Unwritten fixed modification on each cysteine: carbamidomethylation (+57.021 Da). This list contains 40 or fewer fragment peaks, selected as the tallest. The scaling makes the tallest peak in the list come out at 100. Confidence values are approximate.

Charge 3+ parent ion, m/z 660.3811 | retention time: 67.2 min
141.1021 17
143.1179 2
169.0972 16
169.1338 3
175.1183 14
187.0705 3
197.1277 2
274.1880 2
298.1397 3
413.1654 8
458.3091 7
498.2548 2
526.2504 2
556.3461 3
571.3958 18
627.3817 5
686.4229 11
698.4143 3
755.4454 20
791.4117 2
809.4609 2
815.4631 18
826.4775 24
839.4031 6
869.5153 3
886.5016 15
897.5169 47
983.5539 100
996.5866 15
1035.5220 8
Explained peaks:
| m/z | ion |
|---|---|
| 175.1183 | y1 |
| 274.1880 | y2 |
| 458.3091 | y4 |
| 571.3958 | y5 |
| 686.4229 | y6 |
| 815.4631 | y7 |
| 886.5016 | y8 |
| 983.5539 | y9 |
| 556.3461 | b6 |
| 627.3817 | b7 |
| 698.4143 | b8 |
| 755.4454 | b9 |
| 826.4775 | b10 |
| 897.5169 | b11 |
| 996.5866 | b12 |
| 169.0972 | b2-17 |
| 809.4609 | b10-17 |
| 169.1338 | int VP-28 |
| 197.1277 | int VP |
| 298.1397 | int PAE |
| 413.1654 | int PAED |
| 526.2504 | int PAEDI |
Interpretation: KGVTGLAAGAAVPAEDIALVR [likely, 75%]; else KGVTGLAAGAAVPAEDLALVR [unlikely, 25%]
Mass alone cannot separate the I and L versions.
Measured neutral mass: 1978.121 Da

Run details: organism=Microbacterium sp. The sample: strain: HG3. Proteins were cut into peptides with trypsin. Measurements were performed with Q Exactive HF as the instrument.